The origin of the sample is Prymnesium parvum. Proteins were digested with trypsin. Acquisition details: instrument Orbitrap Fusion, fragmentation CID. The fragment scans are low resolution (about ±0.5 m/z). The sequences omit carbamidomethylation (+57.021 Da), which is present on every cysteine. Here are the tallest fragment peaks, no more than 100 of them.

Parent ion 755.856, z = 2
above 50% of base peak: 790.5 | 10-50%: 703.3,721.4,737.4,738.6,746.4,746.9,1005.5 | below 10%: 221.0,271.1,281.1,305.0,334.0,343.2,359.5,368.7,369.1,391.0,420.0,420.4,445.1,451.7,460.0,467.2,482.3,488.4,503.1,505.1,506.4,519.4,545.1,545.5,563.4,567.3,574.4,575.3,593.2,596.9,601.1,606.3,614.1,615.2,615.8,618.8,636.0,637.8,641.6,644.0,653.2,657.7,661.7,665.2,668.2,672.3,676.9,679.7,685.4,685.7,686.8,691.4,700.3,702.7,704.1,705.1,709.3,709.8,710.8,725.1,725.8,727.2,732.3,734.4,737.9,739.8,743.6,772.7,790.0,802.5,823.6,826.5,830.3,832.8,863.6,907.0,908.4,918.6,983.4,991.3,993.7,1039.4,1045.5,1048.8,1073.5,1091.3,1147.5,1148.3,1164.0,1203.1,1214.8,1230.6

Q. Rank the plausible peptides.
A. FAESASQPSSVGTSR
Confidence: 0.99

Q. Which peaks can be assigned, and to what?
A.
y8+: 790.5
b7+: 721.4
y10+: 1005.5
p-H2O++: 746.9
b7-H2O+: 703.3
y9+: 918.6
y4+: 420.4
y6+: 606.3
b7-H2O+ iso1: 704.1
b6+: 593.2
b11-H2O+: 1073.5
b5+: 506.4
y5+: 519.4